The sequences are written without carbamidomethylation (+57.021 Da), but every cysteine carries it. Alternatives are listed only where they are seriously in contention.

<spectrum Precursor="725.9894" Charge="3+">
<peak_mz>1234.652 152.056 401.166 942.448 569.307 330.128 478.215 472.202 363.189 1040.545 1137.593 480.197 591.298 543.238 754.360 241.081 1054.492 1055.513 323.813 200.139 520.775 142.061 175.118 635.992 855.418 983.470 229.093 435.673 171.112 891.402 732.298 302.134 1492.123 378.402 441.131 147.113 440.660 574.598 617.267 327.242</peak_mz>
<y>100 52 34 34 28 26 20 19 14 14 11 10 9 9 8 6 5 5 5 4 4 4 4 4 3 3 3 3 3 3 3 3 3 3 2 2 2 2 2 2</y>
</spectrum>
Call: NLQM[Oxidation]NDSCAAISTYLN[Deamidated]SEK, secure, 99%
Chemical formula: C88H142N24O36S2
Calculated mass: 2174.9460 Da
Error: +0.2 ppm
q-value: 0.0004
Protein: HMG box domain-containing protein (penr-1, O16487)
Location: 136-154
Protein's organism: Caenorhabditis elegans
Neutral mass: 2174.946 Da
Order taken from the database: N1-N5, S7-A10, S17-E18
Peak assignments:
y(1): 147.113
a(2): 200.139
y(3): 363.189
y(4): 478.215
y(5): 591.298
b(5): 617.267
b(6): 732.298
y(6): 754.360
y(7): 855.418
y(8): 942.448
y(9): 1055.513

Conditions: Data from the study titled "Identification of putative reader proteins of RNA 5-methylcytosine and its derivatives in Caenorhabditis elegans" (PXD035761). Origin (species): Caenorhabditis elegans. Sample conditions: material: whole worm lysate, RNA bait pulldown; time: gravid adult; medium: NGM plates with E. coli HB101. Enzymatic digestion was performed using trypsin. Data acquired on Q Exactive. Note that fragments of known charge are reported as if singly charged.